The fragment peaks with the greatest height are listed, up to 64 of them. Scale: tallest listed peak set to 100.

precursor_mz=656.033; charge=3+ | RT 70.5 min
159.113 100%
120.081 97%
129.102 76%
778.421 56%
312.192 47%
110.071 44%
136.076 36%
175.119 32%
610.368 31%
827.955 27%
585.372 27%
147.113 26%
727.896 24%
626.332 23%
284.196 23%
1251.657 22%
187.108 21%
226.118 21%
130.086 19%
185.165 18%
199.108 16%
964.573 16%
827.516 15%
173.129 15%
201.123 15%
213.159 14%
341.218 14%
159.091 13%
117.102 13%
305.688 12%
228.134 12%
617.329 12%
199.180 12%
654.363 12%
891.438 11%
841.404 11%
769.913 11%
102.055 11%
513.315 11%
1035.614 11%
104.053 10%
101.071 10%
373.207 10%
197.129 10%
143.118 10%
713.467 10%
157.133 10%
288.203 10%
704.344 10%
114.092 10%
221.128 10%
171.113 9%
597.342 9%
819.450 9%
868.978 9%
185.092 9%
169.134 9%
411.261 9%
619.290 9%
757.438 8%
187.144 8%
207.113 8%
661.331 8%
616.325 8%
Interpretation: (+27.99)-VALVTFNSAAHNKPSLIR
Estimated confidence: fairly confident, 85%
PTMs: formylation on the N-terminus | Theoretical neutral mass: 1965.0796 Da | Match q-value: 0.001 | Protein's organism: Homo sapiens | Neutral mass: 1965.077 Da | Order not fixed by the main ion series: V1-A2, S8-A9, P14-L16
Interpreted peaks:
imm(H) 110.071
imm(F) 120.081
a2+ 171.113
VT-CO internal 173.129
y1+ 175.119
PS internal 185.092
LV-CO internal 185.165
b2+ 199.108
VT internal 201.123
LV internal 213.159
a3+ 284.196
y2+ 288.203
b3+ 312.192
b4+ 411.261
y5+ 585.372
y11++ 597.342
y12++ 654.363
y6+ 713.467
y13++ 727.896
y14-NH3++ 769.913
y14++ 778.421
y7+ 827.516
y15++ 827.955
y8+ 964.573
y9+ 1035.614

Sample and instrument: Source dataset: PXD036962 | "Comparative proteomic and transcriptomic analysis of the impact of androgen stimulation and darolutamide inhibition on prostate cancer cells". The sample material stems from Homo sapiens. Sample conditions: strain: VCaP; material: prostate cancer cell line. Protein cleavage by trypsin. Acquisition details: instrument Q Exactive Plus, fragmentation HCD.